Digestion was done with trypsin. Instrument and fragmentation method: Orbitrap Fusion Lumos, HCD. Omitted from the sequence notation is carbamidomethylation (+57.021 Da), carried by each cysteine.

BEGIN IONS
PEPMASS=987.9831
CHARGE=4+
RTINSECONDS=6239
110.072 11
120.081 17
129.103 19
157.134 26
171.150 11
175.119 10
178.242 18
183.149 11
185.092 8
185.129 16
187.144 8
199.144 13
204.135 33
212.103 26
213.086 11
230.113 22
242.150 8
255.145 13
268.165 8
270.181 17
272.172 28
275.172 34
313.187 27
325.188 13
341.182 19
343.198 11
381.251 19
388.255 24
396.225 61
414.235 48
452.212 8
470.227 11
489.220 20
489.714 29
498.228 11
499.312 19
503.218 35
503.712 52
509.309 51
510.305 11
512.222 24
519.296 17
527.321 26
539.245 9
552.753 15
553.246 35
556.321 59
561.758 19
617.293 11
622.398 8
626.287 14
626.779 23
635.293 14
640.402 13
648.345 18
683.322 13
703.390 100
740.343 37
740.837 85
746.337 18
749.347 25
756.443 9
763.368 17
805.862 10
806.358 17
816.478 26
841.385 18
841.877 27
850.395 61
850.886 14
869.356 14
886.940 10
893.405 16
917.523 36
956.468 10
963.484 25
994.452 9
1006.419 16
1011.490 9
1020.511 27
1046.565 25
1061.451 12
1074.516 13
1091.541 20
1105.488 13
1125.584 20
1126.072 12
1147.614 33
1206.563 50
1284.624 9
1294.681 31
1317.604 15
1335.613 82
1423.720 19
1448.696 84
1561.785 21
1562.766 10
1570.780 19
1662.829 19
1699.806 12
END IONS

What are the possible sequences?
QTGGHGQYGHVFIDMAPLPDKEFEFTETIFGGAVPR
Confidence: secure

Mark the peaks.
  175.119 y(1)
  272.172 y(2)
  556.321 y(6)
  703.390 y(7)
  816.478 y(8)
  917.523 y(9)
  1046.565 y(10)
  1147.614 y(11)
  1294.681 y(12)
  1423.720 y(13)
  1570.780 y(14)
  1020.511 y(18)++
  1125.584 y(20)++
  230.113 b(2)
  512.222 b(10)++
  561.758 b(11)++
  635.293 b(12)++
  749.347 b(14)++
  850.395 b(16)++
  255.145 y(2)-NH3
  212.103 b(2)-H2O
  213.086 b(2)-NH3
  869.356 b(9)-NH3
  1006.419 b(10)-NH3
  503.218 b(10)-H2O++
  503.712 b(10)-NH3++
  1105.488 b(11)-NH3
  552.753 b(11)-H2O++
  553.246 b(11)-NH3++
  626.287 b(12)-H2O++
  626.779 b(12)-NH3++
  683.322 b(13)-NH3++
  740.343 b(14)-H2O++
  740.837 b(14)-NH3++
  805.862 b(15)-H2O++
  806.358 b(15)-NH3++
  841.385 b(16)-H2O++
  841.877 b(16)-NH3++
  268.165 int. AVP
  325.188 int. GAVP
  341.182 int. PDK
  470.227 int. PDKE
  617.293 int. PDKEF
  746.337 int. PDKEFE
  110.072 H immonium
  120.081 F immonium
Further peaks fit a co-eluting peptide: AIQTLIEDQLSDEMLAGK (2+), giving b(2) 185.129, y(2) 204.135, y(3) 275.172, b(3) 313.187, y(4) 388.255, b(4) 414.235, y(5) 519.296, b(5) 527.321, b(6) 640.402, y(7) 763.368, y(9) 963.484, y(10) 1091.541, y(11) 1206.563, y(12) 1335.613, y(13) 1448.696, y(14) 1561.785, y(15) 1662.829